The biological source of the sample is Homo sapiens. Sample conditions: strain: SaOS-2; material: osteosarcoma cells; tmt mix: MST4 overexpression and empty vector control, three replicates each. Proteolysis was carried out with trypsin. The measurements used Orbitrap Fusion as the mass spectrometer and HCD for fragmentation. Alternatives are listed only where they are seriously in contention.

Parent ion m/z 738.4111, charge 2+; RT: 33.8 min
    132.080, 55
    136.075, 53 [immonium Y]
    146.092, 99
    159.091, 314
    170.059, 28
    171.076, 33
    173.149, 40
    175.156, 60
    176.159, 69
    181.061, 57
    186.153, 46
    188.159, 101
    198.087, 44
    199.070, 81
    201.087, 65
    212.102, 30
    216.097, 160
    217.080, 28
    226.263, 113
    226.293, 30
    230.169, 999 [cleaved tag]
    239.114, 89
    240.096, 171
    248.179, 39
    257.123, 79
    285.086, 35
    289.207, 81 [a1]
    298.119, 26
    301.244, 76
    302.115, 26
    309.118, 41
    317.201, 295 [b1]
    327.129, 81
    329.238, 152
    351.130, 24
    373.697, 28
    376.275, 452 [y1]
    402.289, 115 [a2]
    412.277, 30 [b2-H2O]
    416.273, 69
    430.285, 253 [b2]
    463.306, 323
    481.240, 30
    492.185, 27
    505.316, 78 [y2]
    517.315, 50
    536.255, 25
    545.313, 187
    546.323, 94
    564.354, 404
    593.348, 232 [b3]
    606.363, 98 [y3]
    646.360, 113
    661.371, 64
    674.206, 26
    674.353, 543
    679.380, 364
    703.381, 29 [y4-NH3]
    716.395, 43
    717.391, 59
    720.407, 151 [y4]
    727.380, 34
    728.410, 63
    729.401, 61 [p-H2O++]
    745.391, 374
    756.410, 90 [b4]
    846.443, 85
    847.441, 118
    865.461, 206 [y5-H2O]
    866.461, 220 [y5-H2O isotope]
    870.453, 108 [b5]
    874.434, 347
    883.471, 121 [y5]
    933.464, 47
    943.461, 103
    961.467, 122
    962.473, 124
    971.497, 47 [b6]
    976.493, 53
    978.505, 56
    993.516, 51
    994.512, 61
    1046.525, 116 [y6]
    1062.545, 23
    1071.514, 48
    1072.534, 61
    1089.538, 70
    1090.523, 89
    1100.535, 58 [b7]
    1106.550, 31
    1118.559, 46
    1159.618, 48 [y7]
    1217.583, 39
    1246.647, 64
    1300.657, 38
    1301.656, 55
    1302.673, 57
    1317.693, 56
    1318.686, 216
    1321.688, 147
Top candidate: [TMT6plex]-SLYYNTEK[TMT6plex]
Reliability: 0.99
Lower-ranked matches: -
Modified residues: a TMT 6/10/11-plex tag on the N-terminus and a TMT 6/10/11-plex tag on K8
Chemical formula: C62[13C]8H108N12[15N]2O20
Calculated mass: 1474.8073 Da
Precursor error: +0.2 ppm
Intensity explained: 35%
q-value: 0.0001
Protein match: N-alpha-acetyltransferase 16, NatA auxiliary subunit (NAA16, Q6N069)
Position in protein: 331-338
Organism: Homo sapiens
Residues the ladder does not order: none